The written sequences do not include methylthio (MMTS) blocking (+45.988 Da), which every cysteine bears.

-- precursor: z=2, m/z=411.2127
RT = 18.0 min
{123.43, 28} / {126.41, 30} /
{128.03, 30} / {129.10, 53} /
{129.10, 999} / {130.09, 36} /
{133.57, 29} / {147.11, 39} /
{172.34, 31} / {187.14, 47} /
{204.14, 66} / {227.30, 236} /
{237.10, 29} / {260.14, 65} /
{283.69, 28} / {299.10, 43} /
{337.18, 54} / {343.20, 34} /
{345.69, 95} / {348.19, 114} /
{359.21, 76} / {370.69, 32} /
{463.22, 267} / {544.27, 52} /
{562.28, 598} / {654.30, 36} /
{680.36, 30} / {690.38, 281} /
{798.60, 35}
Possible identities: {"MKVDGSGK": "almost certain"}
PTMs: none
Chemical formula: C33H60N10O12S
Monoisotopic mass: 820.4113 Da
Share of listed intensity explained: 79%
Protein's organism: Arabidopsis thaliana
Peak labels: 147.11: y1 +K, 204.14: y2 +G, 348.19: y4 +GS, 463.22: y5 +D, 562.28: y6 +V, 690.38: y7 +K, 345.69: y7++, 260.14: b2 +MK, 359.21: b3 +V, 129.10: y1-H2O, 130.09: y1-NH3, 544.27: y6-H2O, 337.18: y7-NH3++, 343.20: int KVD

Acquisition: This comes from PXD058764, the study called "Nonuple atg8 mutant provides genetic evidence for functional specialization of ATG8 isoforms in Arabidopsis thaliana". Taxonomy: Arabidopsis thaliana. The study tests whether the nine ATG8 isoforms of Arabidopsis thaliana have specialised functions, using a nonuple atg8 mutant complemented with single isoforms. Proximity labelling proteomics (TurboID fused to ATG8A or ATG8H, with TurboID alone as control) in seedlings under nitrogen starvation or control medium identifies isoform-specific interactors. Recorded for this sample: strain: Col-0; material: seedlings, 7-day-old; extract: streptavidin pull-down of biotinylated proteins, on-bead trypsin digest. The protease used was trypsin. Instrument: Orbitrap Exploris 480 (fragmentation by HCD).